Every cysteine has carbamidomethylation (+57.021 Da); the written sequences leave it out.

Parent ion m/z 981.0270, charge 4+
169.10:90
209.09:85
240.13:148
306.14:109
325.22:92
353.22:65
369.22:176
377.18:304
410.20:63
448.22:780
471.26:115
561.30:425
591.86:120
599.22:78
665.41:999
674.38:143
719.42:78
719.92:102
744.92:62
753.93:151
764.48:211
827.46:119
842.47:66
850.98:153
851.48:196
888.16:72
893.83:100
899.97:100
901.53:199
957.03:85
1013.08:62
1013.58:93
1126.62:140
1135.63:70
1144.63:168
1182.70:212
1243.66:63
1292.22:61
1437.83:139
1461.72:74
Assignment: (pyro)-QPPAALIKPASSPPSQSASPVKPPS(ph)PGTPALHVPAKPPR
Confidence: very likely, 90%
Elemental formula: C175H283N48O52P; Calculated monoisotopic mass: 3920.0714 Da; Share of listed intensity explained: 83%; Cleavages seen: 14 of 38; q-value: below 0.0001; Neutral mass: 3920.079 Da; Residues whose order the peaks leave open: Q1-P2, K8-S12, P13-S19, P20-S25, P26-T28, P29-L31, P34-K36, P37-R39
Assigned peaks: PA internal 169.10, b2 209.09, PAA internal 240.13, b3 306.14, PVK internal 325.22, PAAL internal 353.22, y3 369.22, b4 377.18, PPSQ internal 410.20, b5 448.22, b6 561.30, y11 2+ 591.86, y6 665.41, b7 674.38, y14 2+ 719.42, y14 2+ isotope 719.92, y15-H3PO4 2+ 753.93, y7 764.48, y17-H3PO4 2+ 850.98, y17-H3PO4 2+ isotope 851.48, b19 2+ 899.97, y8 901.53, b12-H2O 1126.62, b12 1144.63, y11 1182.70, y14 1437.83

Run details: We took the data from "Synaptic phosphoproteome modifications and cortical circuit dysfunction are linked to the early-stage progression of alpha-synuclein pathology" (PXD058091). The sample material stems from Mus musculus. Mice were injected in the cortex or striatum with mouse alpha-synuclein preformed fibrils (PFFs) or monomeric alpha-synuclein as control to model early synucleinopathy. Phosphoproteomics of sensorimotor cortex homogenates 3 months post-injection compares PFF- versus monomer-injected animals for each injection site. Experimental condition: strain: C57; material: sensorimotor cortex homogenate; treatment: alpha-synuclein preformed fibrils; time: 3 months post-injection; extract: phosphopeptide enrichment (PolyMAC). Proteins were proteolysed with trypsin. Measured on Orbitrap Fusion Lumos (HCD).